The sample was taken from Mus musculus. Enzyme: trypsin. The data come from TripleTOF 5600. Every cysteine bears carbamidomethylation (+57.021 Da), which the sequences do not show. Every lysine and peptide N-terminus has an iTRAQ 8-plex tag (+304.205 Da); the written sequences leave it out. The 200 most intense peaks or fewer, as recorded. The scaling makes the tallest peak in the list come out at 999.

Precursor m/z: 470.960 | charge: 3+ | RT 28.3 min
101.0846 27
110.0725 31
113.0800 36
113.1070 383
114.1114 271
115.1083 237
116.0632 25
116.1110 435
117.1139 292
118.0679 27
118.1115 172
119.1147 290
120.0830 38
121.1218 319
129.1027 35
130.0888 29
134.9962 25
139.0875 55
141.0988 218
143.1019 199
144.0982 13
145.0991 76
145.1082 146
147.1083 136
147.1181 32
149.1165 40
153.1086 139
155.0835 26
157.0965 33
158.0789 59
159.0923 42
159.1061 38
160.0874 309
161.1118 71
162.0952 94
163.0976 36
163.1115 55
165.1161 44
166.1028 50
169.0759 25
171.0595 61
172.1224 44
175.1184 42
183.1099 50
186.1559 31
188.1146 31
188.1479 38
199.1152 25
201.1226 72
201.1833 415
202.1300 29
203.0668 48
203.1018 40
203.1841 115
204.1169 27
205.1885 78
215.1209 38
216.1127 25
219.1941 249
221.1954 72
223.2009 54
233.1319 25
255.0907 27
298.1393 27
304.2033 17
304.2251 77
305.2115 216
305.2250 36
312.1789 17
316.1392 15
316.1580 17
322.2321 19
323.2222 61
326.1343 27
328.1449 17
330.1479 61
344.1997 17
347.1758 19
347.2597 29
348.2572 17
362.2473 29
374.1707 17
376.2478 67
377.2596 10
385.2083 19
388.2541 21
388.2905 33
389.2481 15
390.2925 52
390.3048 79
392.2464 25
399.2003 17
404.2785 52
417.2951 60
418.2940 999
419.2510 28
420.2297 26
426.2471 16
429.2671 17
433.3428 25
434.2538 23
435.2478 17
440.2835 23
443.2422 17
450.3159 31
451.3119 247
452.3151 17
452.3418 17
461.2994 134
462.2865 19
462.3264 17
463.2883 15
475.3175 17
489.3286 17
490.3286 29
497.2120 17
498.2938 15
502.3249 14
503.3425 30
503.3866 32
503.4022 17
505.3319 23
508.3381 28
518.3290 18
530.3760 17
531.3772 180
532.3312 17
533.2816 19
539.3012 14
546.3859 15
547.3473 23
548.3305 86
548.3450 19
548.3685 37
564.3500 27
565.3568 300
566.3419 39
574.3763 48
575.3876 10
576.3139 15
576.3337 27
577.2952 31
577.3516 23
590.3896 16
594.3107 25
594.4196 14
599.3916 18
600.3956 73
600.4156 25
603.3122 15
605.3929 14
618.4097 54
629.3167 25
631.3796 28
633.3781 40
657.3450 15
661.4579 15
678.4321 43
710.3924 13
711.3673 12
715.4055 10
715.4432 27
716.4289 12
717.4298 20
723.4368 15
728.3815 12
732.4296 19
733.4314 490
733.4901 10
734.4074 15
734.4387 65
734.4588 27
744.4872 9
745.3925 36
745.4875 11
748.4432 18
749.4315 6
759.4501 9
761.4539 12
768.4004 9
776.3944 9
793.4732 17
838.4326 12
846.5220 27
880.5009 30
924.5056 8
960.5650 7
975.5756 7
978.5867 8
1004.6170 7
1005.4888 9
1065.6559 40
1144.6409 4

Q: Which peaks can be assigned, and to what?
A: tag reporter (113.1070), tag reporter (114.1114), tag reporter (115.1083), tag reporter (116.1110), tag reporter (117.1139), tag reporter (118.1115), tag reporter (119.1147), tag reporter (121.1218), whole tag (305.2115), a1 (390.3048), b1 (418.2940), y1 (451.3119), y1 isotope (452.3151), a2 (503.3866), b2 (531.3772), y2-H2O (547.3473), y2-NH3 (548.3305), y2 (565.3568), b3-H2O (600.3956), b3 (618.4097), y3 (678.4321), b4 (733.4314), b4 isotope (734.4387), y4 (793.4732), b5 (846.5220), y5 (880.5009), b6 (960.5650), y6-H2O (975.5756)

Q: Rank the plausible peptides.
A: LISDINK
Reliability: probable, 95%

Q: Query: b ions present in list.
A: b1, b2, b3, b4, b5 and b6.

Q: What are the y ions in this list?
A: y1, y2, y3, y4 and y5.

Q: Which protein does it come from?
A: Spectrin beta chain, non-erythrocytic 1 (Sptbn1, Q62261), residues 388 to 394 (shared; other genes: 2).

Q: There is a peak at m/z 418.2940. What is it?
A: m/z 418.2940 = b1; the first residue (L), charge 1+.